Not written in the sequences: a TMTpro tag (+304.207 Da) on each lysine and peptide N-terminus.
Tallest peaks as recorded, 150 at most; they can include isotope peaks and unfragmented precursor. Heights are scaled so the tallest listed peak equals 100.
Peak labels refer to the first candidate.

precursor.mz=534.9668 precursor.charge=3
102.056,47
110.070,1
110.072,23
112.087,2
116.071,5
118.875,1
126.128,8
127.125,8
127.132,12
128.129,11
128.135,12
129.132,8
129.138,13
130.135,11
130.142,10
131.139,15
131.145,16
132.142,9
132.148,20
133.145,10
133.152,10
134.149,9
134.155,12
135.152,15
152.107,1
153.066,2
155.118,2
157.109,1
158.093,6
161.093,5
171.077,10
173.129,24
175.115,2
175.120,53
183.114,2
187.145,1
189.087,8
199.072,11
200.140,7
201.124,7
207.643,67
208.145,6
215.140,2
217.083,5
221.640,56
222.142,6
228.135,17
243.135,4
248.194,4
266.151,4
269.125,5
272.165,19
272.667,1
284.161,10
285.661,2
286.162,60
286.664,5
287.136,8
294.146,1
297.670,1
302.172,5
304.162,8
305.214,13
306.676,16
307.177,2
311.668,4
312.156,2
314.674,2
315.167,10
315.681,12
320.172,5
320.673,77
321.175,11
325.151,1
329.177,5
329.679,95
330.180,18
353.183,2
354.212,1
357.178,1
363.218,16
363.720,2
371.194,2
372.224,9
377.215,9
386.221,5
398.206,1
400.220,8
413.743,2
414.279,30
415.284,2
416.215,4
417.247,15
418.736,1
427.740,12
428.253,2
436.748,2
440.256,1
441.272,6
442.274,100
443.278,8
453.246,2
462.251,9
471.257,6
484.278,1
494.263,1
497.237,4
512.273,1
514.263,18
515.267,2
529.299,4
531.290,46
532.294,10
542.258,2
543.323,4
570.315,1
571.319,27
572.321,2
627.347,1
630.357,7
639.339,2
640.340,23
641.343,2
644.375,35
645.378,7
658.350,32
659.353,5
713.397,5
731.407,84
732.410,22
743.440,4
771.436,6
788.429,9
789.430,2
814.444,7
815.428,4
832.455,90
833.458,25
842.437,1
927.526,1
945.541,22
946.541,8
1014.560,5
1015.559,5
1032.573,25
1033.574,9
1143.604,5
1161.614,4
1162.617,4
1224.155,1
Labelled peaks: 175.120 [y(1)], 304.162 [y(2)], 417.247 [y(3)], 531.290 [y(4)], 266.151 [y(4)^2], 644.375 [y(5)], 731.407 [y(6)], 832.455 [y(7)], 945.541 [y(8)], 1032.573 [y(9)], 1161.614 [y(10)], 442.274 [b(1)], 221.640 [b(1)^2], 571.319 [b(2)], 286.162 [b(2)^2], 658.350 [b(3)], 329.679 [b(3)^2], 771.436 [b(4)], 386.221 [b(4)^2], 436.748 [b(5)^2], 157.109 [y(1)-18], 158.093 [y(1)-17], 287.136 [y(2)-17], 400.220 [y(3)-17], 514.263 [y(4)-17], 627.347 [y(5)-17], 713.397 [y(6)-18], 814.444 [y(7)-18], 815.428 [y(7)-17], 927.526 [y(8)-18], 1014.560 [y(9)-18], 1143.604 [y(10)-18], 640.340 [b(3)-18], 320.673 [b(3)-18^2], 377.215 [b(4)-18^2], 427.740 [b(5)-18^2], 471.257 [b(6)-18^2], 414.279 [a(1)], 543.323 [a(2)], 630.357 [a(3)], 743.440 [a(4)], 161.093 [TS-28 internal], 171.077 [TS-18 internal], 173.129 [SL-28 internal], 183.114 [SL-18 internal], 187.145 [LT-28 internal], 189.087 [TS internal], 199.072 [ES-18 internal], 200.140 [LN-28 internal], 201.124 [SL internal], 215.140 [LT internal], 217.083 [ES internal], 228.135 [LN internal], 243.135 [LE internal], 284.161 [SLT-18 internal], 302.172 [SLT internal], 315.167 [SLN internal], 357.178 [NLE internal], 416.215 [TSLN internal], 428.253 [SLNL internal], 102.056 [imm(E)], 110.072 [imm(H)], 112.087 [imm(R-17)], 305.214 [tag ion], 126.128 [reporter ion], 127.125 [reporter ion], 127.132 [reporter ion], 128.129 [reporter ion], 128.135 [reporter ion], 129.132 [reporter ion], 129.138 [reporter ion], 130.135 [reporter ion], 130.142 [reporter ion], 131.139 [reporter ion], 131.145 [reporter ion], 132.142 [reporter ion], 132.148 [reporter ion], 133.145 [reporter ion], 133.152 [reporter ion], 134.149 [reporter ion], 134.155 [reporter ion], 135.152 [reporter ion], 222.142 [b(1)^2 iso1], 286.664 [b(2)^2 iso1], 321.175 [b(3)-18^2 iso1], 330.180 [b(3)^2 iso1], 415.284 [a(1) iso1], 443.278 [b(1) iso1], 515.267 [y(4)-17 iso1], 532.294 [y(4) iso1], 572.321 [b(2) iso1], 641.343 [b(3)-18 iso1], 645.378 [y(5) iso1], 659.353 [b(3) iso1], 732.410 [y(6) iso1], 833.458 [y(7) iso1], 946.541 [y(8) iso1], 1015.559 [y(9)-18 iso1], 1033.574 [y(9) iso1], 1162.617 [y(10) iso1]
Putative peptide: HESLTSLNLER (high)
Molecular formula: C62[13C]7H116N18[15N]2O23 | Theoretical neutral mass: 1601.8698 Da | Precursor error: +5.5 ppm | Backbone bonds with an ion: 10 of 10 | From protein: Protein FAM162A (Fam162a, Q9D6U8) | Organism: Mus musculus | Residues the ladder does not order: none

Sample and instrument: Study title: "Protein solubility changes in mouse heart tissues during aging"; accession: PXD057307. Organism: Mus musculus. The study examines how protein solubility changes in mouse heart tissue with aging, profiling soluble and insoluble protein fractions. Samples from different ages were labeled with 18-plex TMT, pooled and fractionated, so each run holds all conditions. Sample conditions: material: heart tissue; fraction: 31. The proteins had been digested by trypsin. Precursors were fragmented using HCD; instrument: Q Exactive HF.